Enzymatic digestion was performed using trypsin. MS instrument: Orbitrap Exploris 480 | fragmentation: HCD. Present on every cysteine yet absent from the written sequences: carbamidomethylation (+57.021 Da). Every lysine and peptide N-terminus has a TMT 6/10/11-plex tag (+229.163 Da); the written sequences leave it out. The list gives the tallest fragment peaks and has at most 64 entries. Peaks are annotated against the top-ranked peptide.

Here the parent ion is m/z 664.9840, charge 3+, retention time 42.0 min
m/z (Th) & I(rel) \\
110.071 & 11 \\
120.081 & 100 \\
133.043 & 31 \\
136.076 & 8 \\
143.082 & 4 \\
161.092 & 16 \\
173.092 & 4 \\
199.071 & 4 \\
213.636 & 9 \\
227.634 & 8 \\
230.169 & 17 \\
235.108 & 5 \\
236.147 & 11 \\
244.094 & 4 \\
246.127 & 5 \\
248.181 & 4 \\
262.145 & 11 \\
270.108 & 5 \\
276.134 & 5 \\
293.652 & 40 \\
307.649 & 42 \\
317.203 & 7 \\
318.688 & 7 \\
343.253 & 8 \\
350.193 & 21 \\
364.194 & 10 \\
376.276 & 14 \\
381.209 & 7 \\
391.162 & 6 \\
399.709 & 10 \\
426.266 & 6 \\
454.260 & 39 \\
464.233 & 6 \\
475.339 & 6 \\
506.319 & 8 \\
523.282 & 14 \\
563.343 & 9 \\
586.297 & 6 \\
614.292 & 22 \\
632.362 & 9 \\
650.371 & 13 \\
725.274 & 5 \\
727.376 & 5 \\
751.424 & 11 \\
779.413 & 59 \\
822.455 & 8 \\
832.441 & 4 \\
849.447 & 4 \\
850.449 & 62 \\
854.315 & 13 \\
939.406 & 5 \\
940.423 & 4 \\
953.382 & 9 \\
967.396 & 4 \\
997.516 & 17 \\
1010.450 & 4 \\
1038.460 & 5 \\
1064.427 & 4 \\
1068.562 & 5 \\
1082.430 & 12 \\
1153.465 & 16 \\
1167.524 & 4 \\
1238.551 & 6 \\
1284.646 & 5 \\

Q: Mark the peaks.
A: y2 +AA = 161.092 | b1 +L = 343.253 | b2 +Y = 506.319 | b3 +G = 563.343 | b4 +S = 650.371 | b5 +E = 779.413 | b6 +A = 850.449 | b7 +F = 997.516 | b8 +A = 1068.562 | b10 +TD = 1284.646 | y2-H2O = 143.082 | b4-H2O = 632.362 | b6-H2O = 832.441 | a5 = 751.424 | a6 = 822.455 | internal-DFQ = 391.162 | imm(F) = 120.081 | imm(Y) = 136.076 | intact tag = 230.169

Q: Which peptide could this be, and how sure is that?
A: LYGSEAFATDFQDSAAA, confident

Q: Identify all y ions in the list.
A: y2.